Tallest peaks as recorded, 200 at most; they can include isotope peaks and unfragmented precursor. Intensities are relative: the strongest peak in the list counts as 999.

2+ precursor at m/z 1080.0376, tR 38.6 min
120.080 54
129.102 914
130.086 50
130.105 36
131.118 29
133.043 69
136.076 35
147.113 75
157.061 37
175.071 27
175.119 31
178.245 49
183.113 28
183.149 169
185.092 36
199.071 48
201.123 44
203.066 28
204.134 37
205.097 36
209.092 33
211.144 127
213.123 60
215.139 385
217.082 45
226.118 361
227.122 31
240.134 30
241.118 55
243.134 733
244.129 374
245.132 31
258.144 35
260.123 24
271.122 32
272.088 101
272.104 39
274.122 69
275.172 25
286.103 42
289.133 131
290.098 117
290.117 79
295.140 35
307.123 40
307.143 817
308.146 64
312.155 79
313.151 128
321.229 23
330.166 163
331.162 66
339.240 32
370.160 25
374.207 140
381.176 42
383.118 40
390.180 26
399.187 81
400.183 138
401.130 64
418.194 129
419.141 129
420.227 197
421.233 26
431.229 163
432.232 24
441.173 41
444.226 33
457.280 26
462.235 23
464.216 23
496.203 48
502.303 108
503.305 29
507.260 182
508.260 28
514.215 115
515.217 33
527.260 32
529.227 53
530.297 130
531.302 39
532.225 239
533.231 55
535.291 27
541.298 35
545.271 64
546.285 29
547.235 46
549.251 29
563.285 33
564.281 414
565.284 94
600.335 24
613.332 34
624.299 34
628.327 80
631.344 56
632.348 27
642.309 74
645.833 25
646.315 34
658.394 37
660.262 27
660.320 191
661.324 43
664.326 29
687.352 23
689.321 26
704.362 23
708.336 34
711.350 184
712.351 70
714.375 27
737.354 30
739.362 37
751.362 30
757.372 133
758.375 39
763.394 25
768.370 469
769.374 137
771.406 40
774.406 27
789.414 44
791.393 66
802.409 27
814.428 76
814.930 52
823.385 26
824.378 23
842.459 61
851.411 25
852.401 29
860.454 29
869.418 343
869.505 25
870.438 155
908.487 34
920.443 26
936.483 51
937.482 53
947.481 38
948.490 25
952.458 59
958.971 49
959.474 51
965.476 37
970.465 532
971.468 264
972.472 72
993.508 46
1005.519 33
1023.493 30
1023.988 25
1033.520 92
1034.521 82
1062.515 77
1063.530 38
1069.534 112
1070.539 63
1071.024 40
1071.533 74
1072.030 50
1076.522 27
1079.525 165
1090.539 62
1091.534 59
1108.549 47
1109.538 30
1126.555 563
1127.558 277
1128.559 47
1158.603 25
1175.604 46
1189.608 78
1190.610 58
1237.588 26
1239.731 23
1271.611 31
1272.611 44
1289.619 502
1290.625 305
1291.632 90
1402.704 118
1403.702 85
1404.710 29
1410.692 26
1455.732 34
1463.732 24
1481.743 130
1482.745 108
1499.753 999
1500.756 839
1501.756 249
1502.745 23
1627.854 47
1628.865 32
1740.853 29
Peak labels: y1 +K 147.113, y2 +C[+57.0215] 307.143, y3 +L 420.227, y4 +S 507.260, y5 +G 564.281, y6 +F 711.350, y7 +G 768.370, y8 +T 869.418, y9 +T 970.465, y10 +V 1069.534, y11 +G 1126.555, y12 +Y 1289.619, y13 +I 1402.704, y14 +P 1499.753, y15 +K 1627.854, y15^2 814.428, y18^2 +SSD 958.971, y19^2 +E 1023.493, b2 +IE 243.134, b3 +S 330.166, b5 +SD 532.225, b6 +K 660.320, b7 +P 757.372, b9 +IY 1033.520, b10 +G 1090.539, b11 +V 1189.608, b12^2 +T 645.833, y1-18 129.102, y1-17 130.086, y2-18 289.133, y2-17 290.117, y8-18 851.411, y9-18 952.458, y11-18 1108.549, y11-17 1109.538, y12-18 1271.611, y14-18 1481.743, b3-18 312.155, b4-18 399.187, b5-18 514.215, b6-18 642.309, b7-18 739.362, b13-18^2 687.352, a2 215.139, a9 1005.519, precursor-18^2 1071.024, precursor-17^2 1071.533, int SS-18 157.061, int SS 175.071, int VT-18 183.113, int PI-28 183.149, int ES-18 199.071, int VT 201.123, int SD 203.066, int GF 205.097, int PI 211.144, int ES 217.082, int GVT-18 240.134, int DK 244.129, int GVT 258.144, int TTG 260.123, int SSD-18 272.088, int LC[+57.0215] 274.122, int SSD 290.098, int SDK-18 313.151, int SDK 331.162, int KPI 339.240, int PIY 374.207, int SSDK 418.194, int ESSD 419.141, int PIYG 431.229, int KPIY 502.303, int PIYGV 530.297, int PIYGVT 631.344, imm F 120.080, imm C(cam) 133.043, imm Y 136.076, y1-18 13C 130.105, int DK 13C 245.132, y2 13C 308.146, y3 13C 421.233, int PIYG 13C 432.232, int KPIY 13C 503.305, y4 13C 508.260, b5-18 13C 515.217, int PIYGV 13C 531.302, b5 13C 533.231, y5 13C 565.284, int PIYGVT 13C 632.348, b6 13C 661.324, y6 13C 712.351, b7 13C 758.375, y7 13C 769.374, y15^2 13C 814.930, y18^2 13C 959.474, y9 13C 971.468, y9 13C2 972.472, y19^2 13C 1023.988, b9 13C 1034.521, y10 13C 1070.539, precursor-17^2 13C 1072.030, b10 13C 1091.534, y11 13C 1127.558, y11 13C2 1128.559, b11 13C 1190.610, y12-18 13C 1272.611, y12 13C 1290.625, y12 13C2 1291.632, y13 13C 1403.702, y13 13C2 1404.710, y14-18 13C 1482.745, y14 13C 1500.756, y14 13C2 1501.756, y15 13C 1628.865
Peptide candidates:
- IESSDKPIYGVTTGFGSLC[+57.0215]K: confident
Formula: C95H151N23O32S | Precursor mass error: -0.5 ppm | Explained intensity: 81% | Backbone bonds with an ion: 18 of 19 | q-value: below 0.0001 | Measured neutral mass: 2158.061 Da | Residues whose order the peaks leave open: S4-D5

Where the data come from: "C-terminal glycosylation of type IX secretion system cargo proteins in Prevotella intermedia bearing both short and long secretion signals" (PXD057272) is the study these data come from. The sample was sourced from Prevotella intermedia ATCC 25611 = DSM 20706. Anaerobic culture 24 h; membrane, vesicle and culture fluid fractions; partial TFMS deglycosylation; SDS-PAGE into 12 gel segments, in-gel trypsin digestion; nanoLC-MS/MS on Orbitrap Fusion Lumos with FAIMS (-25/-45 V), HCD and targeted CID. Sample details: strain: ATCC 25611; medium: brain-heart infusion and tryptic soy broth with hemin, vitamin K and cysteine; time: 24 h growth. Digestion enzyme: trypsin. Acquisition instrument: Orbitrap Fusion Lumos.